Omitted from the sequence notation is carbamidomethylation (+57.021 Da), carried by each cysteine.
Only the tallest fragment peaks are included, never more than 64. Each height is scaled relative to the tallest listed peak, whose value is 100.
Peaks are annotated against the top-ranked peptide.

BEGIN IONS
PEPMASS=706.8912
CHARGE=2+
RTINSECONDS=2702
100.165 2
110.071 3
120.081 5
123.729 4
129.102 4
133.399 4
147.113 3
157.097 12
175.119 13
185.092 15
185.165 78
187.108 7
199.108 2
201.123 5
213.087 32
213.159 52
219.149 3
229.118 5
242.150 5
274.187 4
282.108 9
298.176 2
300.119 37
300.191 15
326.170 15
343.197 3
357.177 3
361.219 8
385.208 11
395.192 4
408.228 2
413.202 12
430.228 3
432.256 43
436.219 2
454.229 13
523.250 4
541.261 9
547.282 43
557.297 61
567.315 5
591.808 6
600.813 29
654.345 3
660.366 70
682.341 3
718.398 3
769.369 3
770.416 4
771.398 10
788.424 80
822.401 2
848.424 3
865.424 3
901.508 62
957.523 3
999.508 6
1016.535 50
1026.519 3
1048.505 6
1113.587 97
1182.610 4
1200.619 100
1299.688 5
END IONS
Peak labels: 175.12: y1 +R | 274.19: y2 +V | 361.22: y3 +S | 432.26: y4 +A | 547.28: y5 +D | 660.37: y6 +L | 788.42: y7 +Q | 901.51: y8 +L | 1016.54: y9 +D | 1113.59: y10 +P | 557.30: y10(2+) | 1200.62: y11 +S | 600.81: y11(2+) | 1299.69: y12 +V | 213.16: b2 +LV | 300.19: b3 +S | 770.42: y7-H2O | 771.40: y7-NH3 | 999.51: y9-NH3 | 1182.61: y11-H2O | 591.81: y11-H2O(2+) | 185.17: a2 | 157.10: internal SP-CO | 185.09: internal SP | 187.11: internal VS | 201.12: internal DL-CO | 213.09: internal PD | 229.12: internal DL | 242.15: internal LQ | 282.11: internal SPD-H2O | 300.12: internal SPD | 326.17: internal PDL | 357.18: internal DLQ | 413.20: internal SPDL | 454.23: internal PDLQ | 567.32: internal PDLQL | 682.34: internal PDLQLD
Candidate peptides:
1) LVSPDLQLDASVR (confidence 99%)
PTMs: none; Chemical formula: C61H105N17O21; Calculated monoisotopic mass: 1411.7671 Da; Mass error: +0.5 ppm; Explained intensity: 91%; Bond coverage: 12 of 12; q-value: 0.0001; Source protein: Titin (TTN, Q8WZ42); Measured neutral mass: 1411.768 Da; Stretches of unproven order: none

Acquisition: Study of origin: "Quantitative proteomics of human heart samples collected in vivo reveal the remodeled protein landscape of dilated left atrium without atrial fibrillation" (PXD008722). Derived from Homo sapiens. Conditions of this sample: material: right atrium biopsy; clinical group: mitral valve regurgitation; fraction: 4. Digestion: trypsin. Acquisition: HCD on Q Exactive.